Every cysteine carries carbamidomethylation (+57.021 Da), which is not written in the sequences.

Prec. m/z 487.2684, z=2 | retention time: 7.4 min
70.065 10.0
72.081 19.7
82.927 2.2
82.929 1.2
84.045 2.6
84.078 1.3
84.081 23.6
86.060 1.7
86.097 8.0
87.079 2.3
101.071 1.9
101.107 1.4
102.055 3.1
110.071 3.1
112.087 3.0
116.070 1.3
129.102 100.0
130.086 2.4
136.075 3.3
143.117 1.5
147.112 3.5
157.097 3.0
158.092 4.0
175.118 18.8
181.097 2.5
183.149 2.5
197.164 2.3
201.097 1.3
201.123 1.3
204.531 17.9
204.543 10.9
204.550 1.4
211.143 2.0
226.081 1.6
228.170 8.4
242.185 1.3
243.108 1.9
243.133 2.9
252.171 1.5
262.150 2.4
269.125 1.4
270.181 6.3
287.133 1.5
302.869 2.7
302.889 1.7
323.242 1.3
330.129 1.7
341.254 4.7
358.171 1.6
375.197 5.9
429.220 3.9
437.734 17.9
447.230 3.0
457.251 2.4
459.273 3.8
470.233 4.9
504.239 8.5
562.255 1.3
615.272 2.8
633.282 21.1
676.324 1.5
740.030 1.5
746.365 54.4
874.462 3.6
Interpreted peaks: 175.12 y1 | 375.20 y3 | 504.24 y4 | 633.28 y5 | 746.37 y6 | 874.46 y7 | 437.73 y7++ | 228.17 b2 | 341.25 b3 | 158.09 y1-NH3 | 287.13 y2-NH3 | 358.17 y3-NH3 | 615.27 y5-H2O | 429.22 y7-NH3++ | 211.14 b2-NH3 | 323.24 b3-H2O | 242.19 int KL | 243.13 int LE | 330.13 int EEA | 72.08 V immonium | 84.05 E-H2O immonium | 84.08 K-NH3 immonium | 86.10 L/I immonium | 101.11 K immonium | 102.06 E immonium | 112.09 R-NH3 immonium
Sequence: VKLEEAQ(+0.98)R
ID confidence: 0.99
Close rivals: none
Monoisotopic mass: 972.5240 Da
Precursor error: -1.8 ppm
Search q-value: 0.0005
Protein match: Myosin-6 (Myh6, Q02566)
Position in protein: 1263-1270
Protein's organism: Mus musculus
Measured neutral mass: 972.522 Da
Order taken from the database: A6-Q7

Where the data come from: Organism(s): Mus musculus. Sample conditions: treatment: anti-MCCA antibody pull-down. The protein sample was treated with trypsin for digestion. Spectra were acquired by HCD fragmentation; the instrument was Q Exactive.